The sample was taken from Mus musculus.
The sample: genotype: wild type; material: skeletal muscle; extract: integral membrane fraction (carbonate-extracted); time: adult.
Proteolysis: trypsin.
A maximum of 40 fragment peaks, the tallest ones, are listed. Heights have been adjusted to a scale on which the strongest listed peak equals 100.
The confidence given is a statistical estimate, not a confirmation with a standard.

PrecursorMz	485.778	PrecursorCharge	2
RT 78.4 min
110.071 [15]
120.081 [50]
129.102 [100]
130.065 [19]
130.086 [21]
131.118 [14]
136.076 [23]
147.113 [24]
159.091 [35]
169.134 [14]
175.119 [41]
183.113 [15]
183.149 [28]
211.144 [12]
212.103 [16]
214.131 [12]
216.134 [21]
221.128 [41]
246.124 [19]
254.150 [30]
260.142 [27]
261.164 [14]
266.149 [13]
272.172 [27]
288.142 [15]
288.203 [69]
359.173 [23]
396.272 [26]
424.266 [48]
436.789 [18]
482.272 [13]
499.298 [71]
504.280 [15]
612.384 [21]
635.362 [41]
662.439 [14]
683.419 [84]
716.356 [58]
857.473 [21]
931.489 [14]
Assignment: LC(+71.04)AIPNLR
Chance of being right: 90%
Molecular formula: C42H75N13O11S; Calculated mass: 969.5430 Da; Intensity explained: 33%; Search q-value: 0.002; Protein: Albumin (Alb, P07724); Taxon: Mus musculus; Measured neutral mass: 969.541 Da; Residues whose order the peaks leave open: P5-N6
Annotated peaks:
y6 683.419
y4 499.298
y2 288.203
y1 175.119
a2 260.142
b3 359.173
y7 857.473
y5 612.384
b2 288.142
y4-NH3 482.272